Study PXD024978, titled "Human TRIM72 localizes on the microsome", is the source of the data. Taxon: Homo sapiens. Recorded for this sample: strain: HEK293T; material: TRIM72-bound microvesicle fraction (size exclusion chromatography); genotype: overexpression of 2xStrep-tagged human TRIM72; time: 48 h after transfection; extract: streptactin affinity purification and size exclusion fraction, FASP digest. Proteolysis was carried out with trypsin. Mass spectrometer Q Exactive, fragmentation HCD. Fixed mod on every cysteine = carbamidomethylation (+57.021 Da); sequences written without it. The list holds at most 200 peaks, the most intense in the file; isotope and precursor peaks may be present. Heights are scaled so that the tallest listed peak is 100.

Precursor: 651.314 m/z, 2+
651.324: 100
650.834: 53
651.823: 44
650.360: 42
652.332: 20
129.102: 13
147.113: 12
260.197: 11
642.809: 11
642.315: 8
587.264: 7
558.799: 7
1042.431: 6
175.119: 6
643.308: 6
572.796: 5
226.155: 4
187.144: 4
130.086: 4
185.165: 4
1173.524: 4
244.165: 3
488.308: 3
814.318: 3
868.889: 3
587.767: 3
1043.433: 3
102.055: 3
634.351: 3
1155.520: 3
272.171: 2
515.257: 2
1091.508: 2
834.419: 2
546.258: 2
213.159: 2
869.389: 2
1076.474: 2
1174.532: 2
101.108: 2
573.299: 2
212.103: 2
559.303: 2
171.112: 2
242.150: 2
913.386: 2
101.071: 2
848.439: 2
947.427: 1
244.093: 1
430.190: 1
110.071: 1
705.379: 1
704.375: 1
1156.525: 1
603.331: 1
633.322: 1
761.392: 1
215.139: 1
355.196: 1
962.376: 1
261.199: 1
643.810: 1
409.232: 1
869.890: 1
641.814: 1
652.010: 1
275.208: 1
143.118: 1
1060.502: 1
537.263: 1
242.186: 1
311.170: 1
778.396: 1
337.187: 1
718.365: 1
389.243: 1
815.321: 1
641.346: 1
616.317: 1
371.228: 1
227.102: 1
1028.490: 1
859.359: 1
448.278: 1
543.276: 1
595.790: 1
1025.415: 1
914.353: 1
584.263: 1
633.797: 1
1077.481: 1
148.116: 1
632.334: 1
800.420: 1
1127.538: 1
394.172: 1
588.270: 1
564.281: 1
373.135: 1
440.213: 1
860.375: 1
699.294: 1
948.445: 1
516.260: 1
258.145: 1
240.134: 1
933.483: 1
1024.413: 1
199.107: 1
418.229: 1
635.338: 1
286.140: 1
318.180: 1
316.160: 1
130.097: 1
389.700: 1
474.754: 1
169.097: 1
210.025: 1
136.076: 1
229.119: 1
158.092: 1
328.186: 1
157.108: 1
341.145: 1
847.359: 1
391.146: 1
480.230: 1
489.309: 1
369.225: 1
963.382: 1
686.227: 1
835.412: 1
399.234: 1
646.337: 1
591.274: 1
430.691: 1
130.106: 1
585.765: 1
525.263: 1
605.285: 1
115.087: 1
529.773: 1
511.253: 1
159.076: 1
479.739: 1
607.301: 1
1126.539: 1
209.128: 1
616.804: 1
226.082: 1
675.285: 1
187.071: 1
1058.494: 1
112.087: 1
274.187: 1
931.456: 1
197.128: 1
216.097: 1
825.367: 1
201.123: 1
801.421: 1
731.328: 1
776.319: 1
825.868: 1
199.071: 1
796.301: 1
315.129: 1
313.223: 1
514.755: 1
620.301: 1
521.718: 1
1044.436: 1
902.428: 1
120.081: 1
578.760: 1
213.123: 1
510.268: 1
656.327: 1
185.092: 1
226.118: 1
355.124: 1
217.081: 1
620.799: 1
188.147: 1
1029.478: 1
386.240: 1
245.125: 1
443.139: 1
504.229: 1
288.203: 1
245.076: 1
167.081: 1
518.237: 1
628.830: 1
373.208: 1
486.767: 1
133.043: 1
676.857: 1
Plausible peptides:
  KPENDDDVEIK, 0.99
Molecular formula: C54H88N14O23; Theoretical neutral mass: 1300.6147 Da; Explained intensity: 26%; Bond coverage: 9 of 10; Source protein: Zinc transporter ZIP6 (SLC39A6, Q13433); Protein positions: 457-467; Species: Homo sapiens; Observed mass: 1300.613 Da
Peaks accounted for: a1 101.108 | E immonium 102.055 | y1-H2O 129.102 | y1-NH3 130.086 | y1-H2O 13C 130.106 | y1 147.113 | y1 13C 148.116 | PE-CO internal 199.107 | VE-CO internal 201.123 | b2-NH3 209.128 | EN-CO internal 216.097 | EN-H2O internal 226.082 | b2 226.155 | PE internal 227.102 | VE internal 229.119 | y2-H2O 242.186 | EN internal 244.093 | y2 260.197 | y2 13C 261.199 | b3-H2O 337.187 | b6-H2O++ 341.145 | b3 355.196 | y3-H2O 371.228 | y3 389.243 | y4 488.308 | y4 13C 489.309 | b9++ 521.718 | y10-NH3++ 578.760 | b5 584.263 | y10++ 587.264 | y10++ 13C 587.767 | y10++ 13C2 588.270 | y5 603.331 | parent-H2O++ 642.315 | parent-NH3++ 642.809 | parent-NH3++ 13C 643.308 | parent-NH3++ 13C2 643.810 | PENDDD internal 686.227 | b6 699.294 | y6 718.365 | b7-H2O 796.301 | b7 814.318 | b7 13C 815.321 | b8 913.386 | y8 947.427 | b9-H2O 1024.413 | b9-NH3 1025.415 | b9 1042.431 | b9 13C 1043.433 | b9 13C2 1044.436 | y9 1076.474 | y9 13C 1077.481 | b10 1155.520 | b10 13C 1156.525 | y10 1173.524 | y10 13C 1174.532
Further peaks fit a co-eluting peptide: VAAVDADDGENAR (2+, m/z 651.80): b2 171.112 | y1 175.119 | b3 242.150 | y5 546.258 | y7 776.319 | y8 847.359 | y9 962.376